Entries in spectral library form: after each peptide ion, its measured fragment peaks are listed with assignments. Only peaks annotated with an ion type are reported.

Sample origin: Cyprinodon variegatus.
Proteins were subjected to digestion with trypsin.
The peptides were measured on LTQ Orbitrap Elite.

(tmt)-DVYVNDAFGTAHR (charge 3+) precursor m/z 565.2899
110.0712 159 imm H
120.0809 376 imm F
136.0757 329 imm Y
158.0924 79 y1-NH3
159.0762 31 GT internal
175.1189 294 y1
202.0820 27 ND-CO internal
209.1034 43 AH internal
214.1187 33 VN internal
230.0774 78 ND internal
230.1700 154 cleaved tag
295.1516 151 y2-NH3
312.1782 62 y2
329.1454 38 VND internal
345.1969 397 b1
366.1882 48 y3-NH3
383.2151 65 y3
416.2708 215 a2
444.2656 497 b2
484.2636 43 y4
523.2722 51 y5-H2O
524.2589 50 y5-NH3
541.2844 490 y5
579.3346 149 a3
607.3283 999 b3
671.3228 40 y6-NH3
678.4037 66 a4
688.3528 322 y6
706.3983 236 b4
759.3969 87 y7
820.4390 48 b5
918.4349 58 b6-NH3
935.4634 148 b6
Chance of being right: 0.99

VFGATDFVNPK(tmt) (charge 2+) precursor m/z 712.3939
120.0808 473 imm F
173.0923 19 AT internal
189.0865 22 TD-CO internal
205.0974 189 FG internal
212.1034 58 NP internal
214.1186 22 VN internal
217.0821 102 TD internal
219.1496 441 a2
230.1137 65 GAT internal
230.1705 320 cleaved tag
235.1081 42 DF-CO internal
247.1443 226 b2
263.1031 49 DF internal
270.1089 46 ATD-H2O internal
276.1343 60 FGA internal
288.1189 36 ATD internal
304.1661 263 b3
345.1414 58 GATD internal
362.1710 34 DFV internal
364.1504 72 TDF internal
376.2759 308 y1
377.1817 29 FGAT internal
473.3290 999 y2
569.3585 22 y3-H2O
570.3441 31 y3-NH3
573.2667 22 b6-H2O
587.3720 336 y3
686.4393 165 y4
833.5042 35 y5
948.5315 37 y6
Chance of being right: 0.99